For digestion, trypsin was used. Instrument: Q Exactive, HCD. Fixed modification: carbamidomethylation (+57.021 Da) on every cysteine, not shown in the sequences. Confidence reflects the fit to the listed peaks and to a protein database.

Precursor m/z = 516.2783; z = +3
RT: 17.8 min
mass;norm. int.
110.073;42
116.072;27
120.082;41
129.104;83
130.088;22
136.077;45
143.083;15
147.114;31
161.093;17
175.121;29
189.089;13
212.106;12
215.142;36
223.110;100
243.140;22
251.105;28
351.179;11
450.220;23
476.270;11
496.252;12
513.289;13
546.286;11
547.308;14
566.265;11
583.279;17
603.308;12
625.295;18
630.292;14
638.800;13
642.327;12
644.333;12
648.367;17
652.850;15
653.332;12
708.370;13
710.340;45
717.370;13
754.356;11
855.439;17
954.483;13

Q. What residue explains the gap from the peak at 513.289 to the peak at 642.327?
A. The match is glutamate (E): gap 129.038, residue mass 129.043.

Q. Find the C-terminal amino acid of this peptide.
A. K (lysine).

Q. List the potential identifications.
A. LEVNHVNVEGATHK
Confidence: high
Could also be: -

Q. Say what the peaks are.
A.
- Imm-H, 110.073
- y1-H2O, 129.104
- y1-NH3, 130.088
- y1, 147.114
- a2, 215.142
- b2, 243.140
- VNH internal, 351.179
- y5-NH3, 496.252
- y5, 513.289
- b10 2+, 546.286
- y11 2+, 603.308
- y6-NH3, 625.295
- y6, 642.327
- y12-NH3 2+, 644.333
- y12 2+, 652.850
- y13-H2O 2+, 708.370
- y13 2+, 717.370
- y8, 855.439

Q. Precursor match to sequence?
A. +14.9 ppm, based on a calculated m/z of 516.2706.

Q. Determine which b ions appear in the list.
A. b2 and b10.

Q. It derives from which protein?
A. Sorting nexin-27 (SNX27, Q96L92), residues 102 to 115.

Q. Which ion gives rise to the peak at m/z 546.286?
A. Peak m/z 546.286 -> b10 2+: the first 10 residues (LEVNHVNVEG), charge 2+.